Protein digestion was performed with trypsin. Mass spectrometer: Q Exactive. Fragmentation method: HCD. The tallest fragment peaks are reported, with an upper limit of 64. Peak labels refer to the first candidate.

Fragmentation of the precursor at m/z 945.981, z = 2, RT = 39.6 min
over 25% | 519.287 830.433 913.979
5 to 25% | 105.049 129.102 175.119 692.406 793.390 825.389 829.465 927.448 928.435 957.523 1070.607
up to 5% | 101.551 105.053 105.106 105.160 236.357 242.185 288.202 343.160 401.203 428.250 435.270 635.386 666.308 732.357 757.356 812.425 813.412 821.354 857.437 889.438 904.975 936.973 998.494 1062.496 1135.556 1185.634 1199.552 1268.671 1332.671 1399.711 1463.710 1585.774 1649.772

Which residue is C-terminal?
Arginine, written R.

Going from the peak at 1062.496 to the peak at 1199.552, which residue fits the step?
Gap 137.056: histidine (H), residue mass 137.059.

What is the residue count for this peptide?
Residues: 16.

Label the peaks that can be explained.
y1 = 175.119 | b2 = 242.185 | y2 = 288.202 | b4 = 428.250 | y3 = 435.270 | y5 = 635.386 | y6 = 692.406 | y12^2+ = 732.357 | b7-CH4SO = 757.356 | y14-CH4SO^2+ = 793.390 | b7 = 821.354 | y14^2+ = 825.389 | y7 = 829.465 | y15-CH4SO^2+ = 857.437 | y15^2+ = 889.438 | p-CH4SO^2+ = 913.979 | p-H2O^2+ = 936.973 | y8 = 957.523 | b9-CH4SO = 998.494 | b9 = 1062.496 | y9 = 1070.607 | b10-CH4SO = 1135.556 | y10 = 1185.634 | b10 = 1199.552 | y11-CH4SO = 1268.671 | y11 = 1332.671 | y12-CH4SO = 1399.711 | y12 = 1463.710 | y14-CH4SO = 1585.774 | y14 = 1649.772

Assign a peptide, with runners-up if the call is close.
1. LKGEMM(+15.99)DLQHGSLFLR, probability 95%

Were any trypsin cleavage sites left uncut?
Missed sites: 1, after K2.

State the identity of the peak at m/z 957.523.
You are looking at y8 at m/z 957.523, which corresponds to the last 8 residues (QHGSLFLR), charge 1+.

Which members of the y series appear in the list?
y1, y2, y3, y5, y6, y7, y8, y9, y10, y11, y12, y14 and y15.